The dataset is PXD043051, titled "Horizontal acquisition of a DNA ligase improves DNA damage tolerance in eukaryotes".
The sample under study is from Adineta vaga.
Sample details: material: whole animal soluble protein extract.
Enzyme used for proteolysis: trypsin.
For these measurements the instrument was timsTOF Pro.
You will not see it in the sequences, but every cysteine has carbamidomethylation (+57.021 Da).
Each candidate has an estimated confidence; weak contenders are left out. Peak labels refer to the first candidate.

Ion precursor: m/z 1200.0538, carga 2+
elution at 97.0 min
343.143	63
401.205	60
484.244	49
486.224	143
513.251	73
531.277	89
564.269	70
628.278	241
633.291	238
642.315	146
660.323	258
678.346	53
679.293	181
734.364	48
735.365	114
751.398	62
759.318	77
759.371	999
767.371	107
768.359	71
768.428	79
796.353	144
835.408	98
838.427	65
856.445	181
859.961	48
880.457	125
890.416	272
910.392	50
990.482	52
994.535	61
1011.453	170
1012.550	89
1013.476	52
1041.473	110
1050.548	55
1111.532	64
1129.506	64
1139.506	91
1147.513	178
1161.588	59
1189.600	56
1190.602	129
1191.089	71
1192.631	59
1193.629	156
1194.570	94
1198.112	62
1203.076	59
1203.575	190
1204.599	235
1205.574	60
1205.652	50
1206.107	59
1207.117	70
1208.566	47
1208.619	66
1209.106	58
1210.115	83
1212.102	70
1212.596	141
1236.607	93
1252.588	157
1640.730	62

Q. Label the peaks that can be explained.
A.
internal PMN	343.143
b4	486.224
internal PMNVA	513.251
y5	531.277
internal PMNVAD	628.278
b5	633.291
y7	759.371
a6	768.359
b6	796.353
y8	890.416
b7	910.392
b8	1011.453
y10-H2O	1129.506
b9	1139.506
y10	1147.513
b10	1252.588
b13	1640.730

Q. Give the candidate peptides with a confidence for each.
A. DIEQFYNTQIQEMPMNVADL (99%)

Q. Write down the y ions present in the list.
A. y5, y7, y8 and y10.

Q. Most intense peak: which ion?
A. What appears at m/z 759.371 is y7, namely the last 7 residues (PMNVADL), charge 1+.

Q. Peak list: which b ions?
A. b4, b5, b6, b7, b8, b9, b10 and b13.